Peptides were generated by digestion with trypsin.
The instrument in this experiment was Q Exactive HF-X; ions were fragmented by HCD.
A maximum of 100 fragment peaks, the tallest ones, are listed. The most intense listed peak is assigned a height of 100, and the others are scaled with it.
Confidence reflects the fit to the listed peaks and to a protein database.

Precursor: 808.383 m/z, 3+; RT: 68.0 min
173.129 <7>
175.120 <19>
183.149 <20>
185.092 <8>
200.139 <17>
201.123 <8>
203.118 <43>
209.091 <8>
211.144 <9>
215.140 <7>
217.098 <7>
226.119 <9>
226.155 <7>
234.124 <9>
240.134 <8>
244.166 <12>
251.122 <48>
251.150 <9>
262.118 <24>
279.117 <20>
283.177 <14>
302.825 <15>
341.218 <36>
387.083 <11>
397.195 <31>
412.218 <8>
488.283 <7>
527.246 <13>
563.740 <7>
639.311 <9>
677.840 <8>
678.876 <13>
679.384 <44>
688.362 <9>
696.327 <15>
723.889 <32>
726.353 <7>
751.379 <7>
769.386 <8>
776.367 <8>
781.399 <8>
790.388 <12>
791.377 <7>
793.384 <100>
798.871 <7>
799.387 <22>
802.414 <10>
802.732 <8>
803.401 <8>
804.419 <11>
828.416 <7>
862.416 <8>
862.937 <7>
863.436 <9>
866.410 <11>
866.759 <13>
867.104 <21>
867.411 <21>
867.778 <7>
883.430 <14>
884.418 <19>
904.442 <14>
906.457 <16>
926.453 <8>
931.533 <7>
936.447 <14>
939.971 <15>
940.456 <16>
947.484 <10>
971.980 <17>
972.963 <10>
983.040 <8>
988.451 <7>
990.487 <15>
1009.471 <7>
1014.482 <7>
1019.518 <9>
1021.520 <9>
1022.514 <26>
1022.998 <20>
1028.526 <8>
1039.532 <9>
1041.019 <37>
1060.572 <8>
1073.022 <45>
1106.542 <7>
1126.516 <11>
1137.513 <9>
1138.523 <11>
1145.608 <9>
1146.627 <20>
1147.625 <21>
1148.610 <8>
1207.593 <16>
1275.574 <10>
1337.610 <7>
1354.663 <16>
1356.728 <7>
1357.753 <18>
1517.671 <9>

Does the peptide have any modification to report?
Reportable modification: yes; oxidation on M6.

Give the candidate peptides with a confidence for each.
FMTTAM[Oxidation]YDAREAIIPGSVYDR
P(correct): 0.99

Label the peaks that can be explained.
175.120: y1
639.311: y5
696.327: y6
793.384: y7
397.195: y7²⁺
906.457: y8
688.362: y12²⁺
723.889: y13²⁺
781.399: y14²⁺
862.937: y15²⁺
971.980: y17²⁺
1022.514: y18²⁺
1073.022: y19²⁺
1138.523: y20²⁺
279.117: b2
1517.671: b13
936.447: b17²⁺
776.367: y7-NH3
939.971: y17-CH4SO²⁺
1041.019: y19-CH4SO²⁺
1106.542: y20-CH4SO²⁺
884.418: b16-NH3²⁺
251.122: a2
863.436: y15²⁺ isotope

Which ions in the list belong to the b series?
b2, b13 and b17.

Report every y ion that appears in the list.
y1, y5, y6, y7, y8, y12, y13, y14, y15, y17, y18, y19 and y20.